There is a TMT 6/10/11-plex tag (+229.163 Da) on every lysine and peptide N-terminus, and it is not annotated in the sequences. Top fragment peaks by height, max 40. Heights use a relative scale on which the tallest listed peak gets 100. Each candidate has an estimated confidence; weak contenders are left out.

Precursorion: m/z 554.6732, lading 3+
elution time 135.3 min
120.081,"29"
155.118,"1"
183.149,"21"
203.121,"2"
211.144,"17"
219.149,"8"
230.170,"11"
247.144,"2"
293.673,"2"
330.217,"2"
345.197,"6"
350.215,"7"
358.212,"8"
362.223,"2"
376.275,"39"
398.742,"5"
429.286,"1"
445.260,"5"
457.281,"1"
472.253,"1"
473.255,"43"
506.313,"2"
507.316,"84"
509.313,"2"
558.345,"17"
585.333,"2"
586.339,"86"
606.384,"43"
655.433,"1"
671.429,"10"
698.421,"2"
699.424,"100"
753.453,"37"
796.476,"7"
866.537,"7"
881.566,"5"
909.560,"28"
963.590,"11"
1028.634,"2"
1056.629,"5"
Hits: {"DQLLPLFVMK": "firm"}
Molecular formula: C73[13C]8H134N14[15N]2O18S
Theoretical neutral mass: 1660.9992 Da
Intensity explained: 95%
Source protein: RE09178p (bumpel, Q8SXL4)
Location: 323-332
Taxon: Drosophila melanogaster
Neutral mass: 1660.998 Da
Order not fixed by the main ion series: none
Assignments: imm(F) 120.081 | int LP-CO 183.149 | int LP 211.144 | int FV-CO 219.149 | intact tag 230.170 | int FV 247.144 | b1 345.197 | int PLF 358.212 | y1 376.275 | a2 445.260 | int PLFV 457.281 | b2 473.255 | y2 507.316 | a3 558.345 | b3 586.339 | y3 606.384 | a4 671.429 | b4 699.424 | y4 753.453 | b5 796.476 | y5 866.537 | a6 881.566 | b6 909.560 | y6 963.590 | a7 1028.634 | b7 1056.629

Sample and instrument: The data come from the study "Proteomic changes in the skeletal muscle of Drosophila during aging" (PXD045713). The sample comes from Drosophila melanogaster. Recorded for this sample: run type: fraction series; strain: w1118; material: thorax (skeletal muscle), male; mixed conditions: age 1 week and 8 weeks; fraction: 14. The enzyme used for digestion was trypsin. For these measurements the instrument was Orbitrap Fusion and fragmentation was done by HCD.